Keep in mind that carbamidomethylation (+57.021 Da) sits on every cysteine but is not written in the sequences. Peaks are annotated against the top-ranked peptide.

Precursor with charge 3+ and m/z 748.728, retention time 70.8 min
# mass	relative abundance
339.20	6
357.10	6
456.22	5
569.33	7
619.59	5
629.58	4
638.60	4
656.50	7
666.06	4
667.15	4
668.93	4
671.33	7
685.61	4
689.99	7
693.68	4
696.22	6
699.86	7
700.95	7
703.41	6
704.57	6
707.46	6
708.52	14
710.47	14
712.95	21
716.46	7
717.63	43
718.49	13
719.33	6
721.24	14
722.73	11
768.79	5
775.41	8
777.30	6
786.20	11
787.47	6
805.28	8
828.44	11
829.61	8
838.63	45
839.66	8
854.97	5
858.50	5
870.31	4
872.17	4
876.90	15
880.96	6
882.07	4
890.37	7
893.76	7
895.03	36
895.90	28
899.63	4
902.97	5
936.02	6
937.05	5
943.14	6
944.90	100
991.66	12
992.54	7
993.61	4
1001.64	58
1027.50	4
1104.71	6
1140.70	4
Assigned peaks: 339.20 b3-H2O, 357.10 b3, 456.22 b4, 569.33 b5, 656.50 b6, 710.47 y18+++, 775.41 y6, 786.20 y13-H2O++ or y13-NH3++, 838.63 y14++, 890.37 y7, 895.03 y15++, 944.90 y16++, 991.66 y8, 992.54 y8 isotope, 1027.50 b9, 1104.71 y9, 1140.70 b10
Top hit: DKIVISQNELLTDDDELKR
ID confidence: secure
Modified residues: none | Elemental formula: C95H162N26O36 | Bond coverage: 10 of 18 | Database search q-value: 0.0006 | Measured neutral mass: 2243.162 Da | Residues the ladder does not order: K2-I3, Q7-E9, D14-R19

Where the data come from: The sample is from Gallus gallus. Sample details: strain: Lohmann Tradition laying hens; material: egg vitelline membrane; time: 28 days storage; treatment: storage at 4 °C. Digestion was done with trypsin. The spectra were recorded on LTQ Orbitrap Velos. The fragment scans are low resolution (about ±0.5 m/z).